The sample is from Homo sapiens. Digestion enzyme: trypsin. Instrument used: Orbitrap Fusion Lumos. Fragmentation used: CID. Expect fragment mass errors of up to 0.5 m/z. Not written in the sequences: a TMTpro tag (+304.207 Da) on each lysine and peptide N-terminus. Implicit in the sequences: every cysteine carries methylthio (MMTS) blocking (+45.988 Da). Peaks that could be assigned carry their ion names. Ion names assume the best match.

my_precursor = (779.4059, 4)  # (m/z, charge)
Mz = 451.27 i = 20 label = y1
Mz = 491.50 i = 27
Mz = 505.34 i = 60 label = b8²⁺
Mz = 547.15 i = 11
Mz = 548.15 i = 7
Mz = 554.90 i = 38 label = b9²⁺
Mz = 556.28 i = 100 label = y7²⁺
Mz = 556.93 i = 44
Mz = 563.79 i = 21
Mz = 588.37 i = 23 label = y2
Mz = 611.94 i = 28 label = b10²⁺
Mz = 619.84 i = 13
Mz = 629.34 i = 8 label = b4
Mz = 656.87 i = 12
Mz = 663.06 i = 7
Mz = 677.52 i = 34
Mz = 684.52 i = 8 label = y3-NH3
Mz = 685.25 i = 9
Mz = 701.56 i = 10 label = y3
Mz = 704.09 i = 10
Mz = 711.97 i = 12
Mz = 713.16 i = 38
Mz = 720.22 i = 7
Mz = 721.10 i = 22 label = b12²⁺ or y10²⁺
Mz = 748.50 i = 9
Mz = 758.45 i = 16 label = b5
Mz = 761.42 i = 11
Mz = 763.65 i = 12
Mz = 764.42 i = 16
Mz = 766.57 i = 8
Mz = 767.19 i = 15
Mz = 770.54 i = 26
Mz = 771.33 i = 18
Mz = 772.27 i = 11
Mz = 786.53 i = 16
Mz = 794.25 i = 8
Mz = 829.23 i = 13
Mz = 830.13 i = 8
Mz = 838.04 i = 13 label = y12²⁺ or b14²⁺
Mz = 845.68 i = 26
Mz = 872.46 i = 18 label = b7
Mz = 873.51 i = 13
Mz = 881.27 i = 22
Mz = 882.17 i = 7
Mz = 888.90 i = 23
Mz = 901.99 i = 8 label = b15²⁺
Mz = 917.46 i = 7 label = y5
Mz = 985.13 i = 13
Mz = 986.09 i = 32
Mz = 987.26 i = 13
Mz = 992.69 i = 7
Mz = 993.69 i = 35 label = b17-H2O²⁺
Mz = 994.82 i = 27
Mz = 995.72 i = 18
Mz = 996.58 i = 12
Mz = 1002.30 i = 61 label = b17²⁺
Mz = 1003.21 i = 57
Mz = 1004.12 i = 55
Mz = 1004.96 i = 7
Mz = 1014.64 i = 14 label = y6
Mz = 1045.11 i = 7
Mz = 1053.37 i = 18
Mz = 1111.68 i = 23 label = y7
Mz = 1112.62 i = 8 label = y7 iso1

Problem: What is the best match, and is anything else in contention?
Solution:
1. GPAVEGGHVNM(ox)AFSQSNPPSELHK - very high, 99%

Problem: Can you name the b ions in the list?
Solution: b4, b5, b7, b8, b9, b10, b15 and b17.